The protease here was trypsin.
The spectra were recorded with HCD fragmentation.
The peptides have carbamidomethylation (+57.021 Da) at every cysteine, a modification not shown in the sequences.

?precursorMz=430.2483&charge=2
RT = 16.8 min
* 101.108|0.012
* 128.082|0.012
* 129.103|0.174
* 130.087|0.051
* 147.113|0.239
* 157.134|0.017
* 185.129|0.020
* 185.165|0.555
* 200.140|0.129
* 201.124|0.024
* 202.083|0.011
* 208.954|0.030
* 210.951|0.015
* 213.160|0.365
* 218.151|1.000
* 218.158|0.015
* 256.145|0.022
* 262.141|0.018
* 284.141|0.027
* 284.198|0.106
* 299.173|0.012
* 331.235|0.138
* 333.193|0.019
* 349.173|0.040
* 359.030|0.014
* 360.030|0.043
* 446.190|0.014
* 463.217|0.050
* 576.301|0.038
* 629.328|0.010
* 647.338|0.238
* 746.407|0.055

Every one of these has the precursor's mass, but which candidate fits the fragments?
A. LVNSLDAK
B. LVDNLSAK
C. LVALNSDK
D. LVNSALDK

Select C (LVALNSDK). Totals of matched b and y ions: 5 for A, 5 for B, 9 for C and 5 for D.

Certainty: 0.99
Peak labels: immonium K at 101.108 | y1-H2O at 129.103 | y1-NH3 at 130.087 | y1 at 147.113 | AL-CO internal at 157.134 | AL internal at 185.129 | a2 at 185.165 | NS internal at 202.083 | b2 at 213.160 | y2 at 262.141 | b3 at 284.198 | ALN internal at 299.173 | y3 at 349.173 | y4-NH3 at 446.190 | y4 at 463.217 | y5 at 576.301 | y6-H2O at 629.328 | y6 at 647.338 | y7 at 746.407